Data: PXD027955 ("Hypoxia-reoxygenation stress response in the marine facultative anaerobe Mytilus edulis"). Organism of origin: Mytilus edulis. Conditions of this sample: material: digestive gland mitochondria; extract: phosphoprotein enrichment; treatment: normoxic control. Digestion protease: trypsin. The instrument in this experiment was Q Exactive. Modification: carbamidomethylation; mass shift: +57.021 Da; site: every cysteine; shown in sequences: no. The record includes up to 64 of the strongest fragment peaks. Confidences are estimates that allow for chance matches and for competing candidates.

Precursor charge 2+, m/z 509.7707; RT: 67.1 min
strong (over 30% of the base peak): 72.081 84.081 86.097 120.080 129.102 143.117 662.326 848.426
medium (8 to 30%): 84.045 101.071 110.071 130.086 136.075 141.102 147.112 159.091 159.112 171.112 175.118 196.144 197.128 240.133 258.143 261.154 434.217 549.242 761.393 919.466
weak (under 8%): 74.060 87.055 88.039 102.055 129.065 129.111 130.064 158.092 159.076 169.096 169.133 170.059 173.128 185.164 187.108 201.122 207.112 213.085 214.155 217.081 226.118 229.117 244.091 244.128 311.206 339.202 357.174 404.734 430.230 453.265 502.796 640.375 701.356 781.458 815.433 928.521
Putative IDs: {"VASVLDQMR": "99%"}
PTMs: none
Chemical formula: C42H75N13O14S
Calculated mass: 1017.5277 Da
Precursor error: -0.9 ppm
Matched intensity: 60%
Bond coverage: 7 of 8
Fragment assignments: y1+ 175.118 | y3+ 434.217 | y4+ 549.242 | y5+ 662.326 | y6+ 761.393 | y7+ 848.426 | y8+ 919.466 | b2+ 171.112 | b3+ 258.143 | y1-NH3+ 158.092 | b3-H2O+ 240.133 | b4-H2O+ 339.202 | a2+ 143.117 | AS internal 159.076 | SV-CO internal 159.112 | SV-H2O internal 169.096 | SV internal 187.108 | LD-CO internal 201.122 | LD internal 229.117 | DQ internal 244.091 | LDQ internal 357.174 | immonium V 72.081 | immonium Q-NH3 84.045 | immonium L/I 86.097 | immonium D 88.039 | immonium Q 101.071 | immonium R 129.111